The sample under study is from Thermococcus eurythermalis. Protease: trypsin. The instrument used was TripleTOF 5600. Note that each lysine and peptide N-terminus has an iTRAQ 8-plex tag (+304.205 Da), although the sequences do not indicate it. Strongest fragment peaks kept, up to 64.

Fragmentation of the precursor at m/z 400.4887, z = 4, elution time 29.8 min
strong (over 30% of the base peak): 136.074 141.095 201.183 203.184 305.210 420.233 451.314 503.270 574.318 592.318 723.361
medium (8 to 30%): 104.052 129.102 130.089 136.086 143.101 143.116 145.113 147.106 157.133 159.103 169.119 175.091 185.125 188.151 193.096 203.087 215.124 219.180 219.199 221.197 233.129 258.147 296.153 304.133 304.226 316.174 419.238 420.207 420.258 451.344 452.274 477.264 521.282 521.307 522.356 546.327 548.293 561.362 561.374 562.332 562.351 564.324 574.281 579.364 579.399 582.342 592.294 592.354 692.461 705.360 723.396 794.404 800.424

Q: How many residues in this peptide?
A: A total of 9 residues.

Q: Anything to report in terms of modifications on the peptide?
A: No.

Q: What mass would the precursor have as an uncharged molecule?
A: 1597.926 Da, found by subtracting 1.00728 from the m/z and multiplying the difference by 4.

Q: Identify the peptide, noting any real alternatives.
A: DTAMALLQK
Confidence: 0.99

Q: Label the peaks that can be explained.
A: 451.314 is y1 +K | 579.364 is y2 +Q | 692.461 is y3 +L | 420.233 is b1 +D | 521.282 is b2 +T | 592.318 is b3 +A | 723.361 is b4 +M | 794.404 is b5 +A | 561.362 is y2-H2O | 562.351 is y2-NH3 | 503.270 is b2-H2O | 574.318 is b3-H2O | 705.360 is b4-H2O | 564.324 is a3 | 304.133 is int TAM | 104.052 is immonium M | 305.210 is cleaved tag

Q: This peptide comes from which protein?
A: A-type ATP synthase subunit A (atpA, A0A097QSG0), residues 457 to 465.